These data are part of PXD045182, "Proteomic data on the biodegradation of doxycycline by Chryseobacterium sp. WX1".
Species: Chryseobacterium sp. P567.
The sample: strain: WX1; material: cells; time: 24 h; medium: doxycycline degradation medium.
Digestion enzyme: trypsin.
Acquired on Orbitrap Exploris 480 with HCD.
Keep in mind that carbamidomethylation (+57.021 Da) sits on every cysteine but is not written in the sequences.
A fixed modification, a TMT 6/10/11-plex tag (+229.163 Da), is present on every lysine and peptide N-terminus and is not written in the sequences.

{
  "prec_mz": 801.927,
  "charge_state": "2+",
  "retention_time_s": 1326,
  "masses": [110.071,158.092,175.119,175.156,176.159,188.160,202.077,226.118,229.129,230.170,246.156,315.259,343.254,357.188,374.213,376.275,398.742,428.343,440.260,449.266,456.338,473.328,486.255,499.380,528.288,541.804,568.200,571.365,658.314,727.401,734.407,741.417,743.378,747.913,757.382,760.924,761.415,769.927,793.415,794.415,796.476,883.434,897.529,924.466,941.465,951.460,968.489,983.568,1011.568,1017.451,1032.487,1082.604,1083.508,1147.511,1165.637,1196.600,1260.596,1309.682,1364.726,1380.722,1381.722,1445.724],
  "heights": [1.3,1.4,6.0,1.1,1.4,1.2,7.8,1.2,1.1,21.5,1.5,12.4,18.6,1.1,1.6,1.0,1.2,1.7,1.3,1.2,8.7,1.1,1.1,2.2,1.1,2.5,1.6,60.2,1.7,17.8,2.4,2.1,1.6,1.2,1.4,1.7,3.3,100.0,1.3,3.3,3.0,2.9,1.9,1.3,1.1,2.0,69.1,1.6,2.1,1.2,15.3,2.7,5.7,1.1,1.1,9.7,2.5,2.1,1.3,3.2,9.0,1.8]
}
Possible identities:
1. IIDPQTNAM(ox)QAR	very strong
Theoretical neutral mass: 1601.8398 Da
Explained intensity: 79%
Bond coverage: 10 of 11
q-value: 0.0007
Precursor neutral mass: 1601.839 Da
Order not shown by the fragments: P4-Q5
Fragment annotation:
- y1-NH3+, 158.092
- y1+, 175.119
- y2-NH3+, 229.129
- tag ion, 230.170
- y2+, 246.156
- a1+, 315.259
- b1+, 343.254
- y3-NH3+, 357.188
- y3+, 374.213
- a2+, 428.343
- b2+, 456.338
- y5-CH4SO+, 528.288
- b3+, 571.365
- y7-CH4SO+, 743.378
- parent-CH4SO++, 769.927
- parent-NH3++, 793.415
- b5+, 796.476
- b6+, 897.529
- y9-CH4SO+, 968.489
- a7+, 983.568
- b7+, 1011.568
- y9+, 1032.487
- b8+, 1082.604
- y10+, 1147.511
- b9-CH4SO+, 1165.637
- y11-CH4SO+, 1196.600
- y11+, 1260.596